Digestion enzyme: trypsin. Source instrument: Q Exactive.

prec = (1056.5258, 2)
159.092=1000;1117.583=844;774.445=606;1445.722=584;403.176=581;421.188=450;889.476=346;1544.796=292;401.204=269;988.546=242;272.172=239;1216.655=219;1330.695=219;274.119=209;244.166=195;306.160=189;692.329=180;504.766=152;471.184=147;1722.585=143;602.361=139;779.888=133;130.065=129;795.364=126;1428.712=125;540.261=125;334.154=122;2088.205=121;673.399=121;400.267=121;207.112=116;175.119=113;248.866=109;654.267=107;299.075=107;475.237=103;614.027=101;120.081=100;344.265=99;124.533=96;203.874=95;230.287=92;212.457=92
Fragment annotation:
- 175.119: y1
- 272.172: y2
- 400.267: y3
- 602.361: y5
- 673.399: y6
- 774.445: y7
- 1330.695: y12
- 1445.722: y13
- 1544.796: y14
- 421.188: b3
- 403.176: b3-H2O
- 207.112: a2
- 274.119: int SW
- 306.160: int WF-CO
- 334.154: int WF
- 120.081: imm. F
- 159.092: imm. W
Likeliest peptide: FSWFVDDVEVNTATTKPR (confident, 99%)
Modifications: none; Elemental formula: C96H142N24O30; Theoretical neutral mass: 2111.0324 Da; Bonds covered: 10 of 17; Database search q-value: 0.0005; Neutral mass: 2111.037 Da